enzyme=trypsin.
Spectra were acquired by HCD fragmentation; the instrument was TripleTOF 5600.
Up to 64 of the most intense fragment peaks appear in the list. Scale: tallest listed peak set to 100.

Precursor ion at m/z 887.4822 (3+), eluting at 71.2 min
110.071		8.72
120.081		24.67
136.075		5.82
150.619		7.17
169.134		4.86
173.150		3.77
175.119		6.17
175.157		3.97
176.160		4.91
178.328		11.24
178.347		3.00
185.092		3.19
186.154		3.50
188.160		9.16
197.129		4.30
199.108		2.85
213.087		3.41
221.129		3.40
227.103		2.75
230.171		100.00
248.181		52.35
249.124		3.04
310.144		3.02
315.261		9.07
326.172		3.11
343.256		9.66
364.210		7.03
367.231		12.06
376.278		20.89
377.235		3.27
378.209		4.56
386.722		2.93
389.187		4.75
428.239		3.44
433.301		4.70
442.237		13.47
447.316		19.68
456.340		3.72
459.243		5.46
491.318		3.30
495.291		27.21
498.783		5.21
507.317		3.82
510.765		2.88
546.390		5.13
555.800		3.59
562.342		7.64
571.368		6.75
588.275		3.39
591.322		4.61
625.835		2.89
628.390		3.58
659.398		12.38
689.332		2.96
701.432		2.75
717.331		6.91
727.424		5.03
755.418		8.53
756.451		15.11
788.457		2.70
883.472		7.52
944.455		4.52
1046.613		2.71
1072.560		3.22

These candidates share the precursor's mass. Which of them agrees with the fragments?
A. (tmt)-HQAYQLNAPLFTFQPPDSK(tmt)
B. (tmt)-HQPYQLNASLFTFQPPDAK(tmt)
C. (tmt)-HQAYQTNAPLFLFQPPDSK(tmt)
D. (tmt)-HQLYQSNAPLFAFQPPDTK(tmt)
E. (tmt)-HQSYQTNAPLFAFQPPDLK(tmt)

The peptide is (tmt)-HQPYQLNASLFTFQPPDAK(tmt) (B). A count of matched b and y ions gives 4 for A, 14 for B, 4 for C, 3 for D and 4 for E.

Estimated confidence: 99%
Fragment matches: 376.278: y1 +K(tmt); 447.316: y2 +A; 562.342: y3 +D; 659.398: y4 +P; 756.451: y5 +P; 367.231: b1 +(tmt)-H; 495.291: b2 +Q; 755.418: b4 +PY; 378.209: b4++; 883.472: b5 +Q; 442.237: b5++; 498.783: b6++ +L; 555.800: b7++ +N; 591.322: b8++ +A; 625.835: b9-H2O++; 310.144: PPD internal; 389.187: QPY internal; 110.071: H immonium; 120.081: F immonium; 136.075: Y immonium; 230.171: whole tag